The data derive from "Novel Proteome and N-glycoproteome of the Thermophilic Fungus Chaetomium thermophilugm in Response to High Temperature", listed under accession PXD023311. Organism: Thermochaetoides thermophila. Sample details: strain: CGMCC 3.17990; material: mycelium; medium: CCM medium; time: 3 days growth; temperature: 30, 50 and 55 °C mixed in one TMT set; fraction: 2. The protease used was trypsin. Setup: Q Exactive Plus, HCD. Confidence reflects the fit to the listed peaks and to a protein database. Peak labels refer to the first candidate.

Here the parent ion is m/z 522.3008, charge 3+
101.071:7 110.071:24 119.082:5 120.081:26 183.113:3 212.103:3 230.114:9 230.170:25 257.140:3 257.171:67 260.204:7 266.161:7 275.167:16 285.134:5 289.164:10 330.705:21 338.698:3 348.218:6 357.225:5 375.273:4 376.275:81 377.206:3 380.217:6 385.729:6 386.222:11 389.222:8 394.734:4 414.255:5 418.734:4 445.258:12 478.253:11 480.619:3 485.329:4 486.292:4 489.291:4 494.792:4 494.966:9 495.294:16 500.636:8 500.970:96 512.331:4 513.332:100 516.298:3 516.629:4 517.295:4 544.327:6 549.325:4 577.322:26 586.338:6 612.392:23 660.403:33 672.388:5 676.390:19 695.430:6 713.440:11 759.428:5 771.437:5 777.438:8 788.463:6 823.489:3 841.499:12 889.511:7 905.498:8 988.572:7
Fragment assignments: 376.275: y1+, 513.332: y2+, 257.171: y2++, 660.403: y3+, 330.705: y3++, 788.463: y4+, 394.734: y4++, 889.511: y5+, 445.258: y5++, 988.572: y6+, 494.792: y6++, 544.327: y7++, 377.206: b1+, 478.253: b2+, 577.322: b3+, 676.390: b4+, 777.438: b5+, 905.498: b6+, 771.437: y4-NH3+, 386.222: y4-NH3++, 586.338: y8-NH3++, 414.255: b2-CH4SO+, 612.392: b4-CH4SO+, 713.440: b5-CH4SO+, 759.428: b5-H2O+, 841.499: b6-CH4SO+, 549.325: a3+, 500.970: parent-CH4SO+++, 516.298: parent-H2O+++, 516.629: parent-NH3+++, 212.103: int TQ-H2O, 230.114: int TQ, 257.140: int FH-CO, 285.134: int FH, 101.071: imm. Q, 110.071: imm. H, 120.081: imm. F, 230.170: cleaved tag
Leading candidate: (tmt)-M(ox)TVVTQFHK(tmt)
P(correct): 99%
Next best: none close
Mods: a TMT 6/10/11-plex tag on the N-terminus, oxidation on M1 and a TMT 6/10/11-plex tag on K9 | Formula: C65[13C]8H119N15[15N]2O18S | Monoisotopic mass: 1563.8849 Da | Precursor error: -2.8 ppm | Matched intensity: 82% | Backbone bonds with an ion: 8 of 8 | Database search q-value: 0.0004 | Source protein: Glucanase (CTHT_0031000, G0S477) | Taxon: Chaetomium thermophilum | Observed mass: 1563.881 Da | Residues the ladder does not order: none